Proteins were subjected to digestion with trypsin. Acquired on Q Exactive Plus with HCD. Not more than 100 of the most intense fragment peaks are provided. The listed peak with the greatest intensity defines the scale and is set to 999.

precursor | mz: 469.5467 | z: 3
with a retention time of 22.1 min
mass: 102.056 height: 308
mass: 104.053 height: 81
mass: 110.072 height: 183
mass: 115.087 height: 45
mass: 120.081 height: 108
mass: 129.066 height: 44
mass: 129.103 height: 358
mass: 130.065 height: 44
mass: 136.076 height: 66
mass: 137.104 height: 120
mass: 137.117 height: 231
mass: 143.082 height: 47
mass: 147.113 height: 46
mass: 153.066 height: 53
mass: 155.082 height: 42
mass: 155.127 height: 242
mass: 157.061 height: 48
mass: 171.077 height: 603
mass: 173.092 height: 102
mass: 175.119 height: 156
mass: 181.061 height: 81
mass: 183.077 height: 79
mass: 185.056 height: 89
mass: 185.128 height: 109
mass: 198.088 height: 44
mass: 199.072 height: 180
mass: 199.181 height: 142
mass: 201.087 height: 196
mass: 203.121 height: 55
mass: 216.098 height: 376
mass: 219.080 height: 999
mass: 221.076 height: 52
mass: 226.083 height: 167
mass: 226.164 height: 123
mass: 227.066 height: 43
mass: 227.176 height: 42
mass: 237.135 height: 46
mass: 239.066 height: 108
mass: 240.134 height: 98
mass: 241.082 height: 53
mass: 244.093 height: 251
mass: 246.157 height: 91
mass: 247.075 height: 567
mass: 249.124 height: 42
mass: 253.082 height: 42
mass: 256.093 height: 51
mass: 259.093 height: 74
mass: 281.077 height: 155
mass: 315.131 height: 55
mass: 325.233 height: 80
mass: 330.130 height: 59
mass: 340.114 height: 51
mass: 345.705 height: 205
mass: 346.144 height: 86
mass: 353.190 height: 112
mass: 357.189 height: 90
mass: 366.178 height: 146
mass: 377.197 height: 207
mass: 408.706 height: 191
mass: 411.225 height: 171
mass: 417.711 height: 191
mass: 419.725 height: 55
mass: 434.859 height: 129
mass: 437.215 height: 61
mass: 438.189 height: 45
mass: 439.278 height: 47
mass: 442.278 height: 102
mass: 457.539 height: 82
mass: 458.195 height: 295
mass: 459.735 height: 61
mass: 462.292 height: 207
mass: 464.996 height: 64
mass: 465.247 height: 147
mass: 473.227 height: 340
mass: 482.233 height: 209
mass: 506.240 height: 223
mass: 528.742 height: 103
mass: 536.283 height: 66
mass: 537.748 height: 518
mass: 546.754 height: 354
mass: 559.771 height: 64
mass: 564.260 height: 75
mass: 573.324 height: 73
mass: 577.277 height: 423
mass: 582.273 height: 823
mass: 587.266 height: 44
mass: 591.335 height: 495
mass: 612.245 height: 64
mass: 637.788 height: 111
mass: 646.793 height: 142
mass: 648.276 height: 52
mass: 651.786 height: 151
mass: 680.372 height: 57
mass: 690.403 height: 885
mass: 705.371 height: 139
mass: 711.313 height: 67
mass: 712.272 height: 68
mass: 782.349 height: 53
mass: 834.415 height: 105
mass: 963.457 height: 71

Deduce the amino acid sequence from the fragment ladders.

The precursor at m/z 469.5467 with charge 3+ has a neutral mass of 1405.618 Da.

y-ion series, C-terminus onward, starting at 19.018 (water plus a proton):
y1 175.119: +156.101 = R
y2 246.157: +71.038 = A
y3 377.197: +131.040 = M
y4 506.240: +129.043 = E
y5 577.277: +71.037 = A
y6 705.371: +128.094 = K
y7 834.415: +129.044 = E
y8 963.457: +129.042 = E
How far from the last y ion to MH+? 443.17 = a gap, not read here

b ions: N-terminus first, starting mass one proton (1.007):
b2 244.093: +243.086 = a gap consistent with D + Q, or E + N, or G + W
b3 315.131: +71.038 = A

Given the precursor mass, the b ion at 315.131 and the y ion at 963.457 break bonds that are 129.04 apart: perhaps E

Result: [243.086]A[129.04]EEKAEMAR, incomplete where a mass is shown.

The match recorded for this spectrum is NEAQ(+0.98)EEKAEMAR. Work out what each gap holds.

NE accounts for the 243.086 gap (calc. 243.086).
Q(+0.98) accounts for the 129.04 gap (calc. 129.043).
Its calculated mass is 1405.614 Da, and the precursor gives 1405.618.

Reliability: confident, 99%
Assigned peaks: imm(E) at 102.056 | imm(M) at 104.053 | y(1) at 175.119 | a(2) at 216.098 | b(2)-H2O at 226.083 | b(2)-NH3 at 227.066 | b(2) at 244.093 | y(2) at 246.157 | b(3) at 315.131 | int. EAQ(+0.98) at 330.130 | y(6)^2 at 353.190 | y(3) at 377.197 | y(7)-H2O^2 at 408.706 | y(7)^2 at 417.711 | y(8)-H2O^2 at 473.227 | y(8)^2 at 482.233 | y(4) at 506.240 | y(9)-H2O^2 at 537.748 | y(9)^2 at 546.754 | y(5) at 577.277 | y(10)^2 at 582.273 | y(11)-H2O^2 at 637.788 | y(11)^2 at 646.793 | y(6) at 705.371 | y(7) at 834.415 | y(8) at 963.457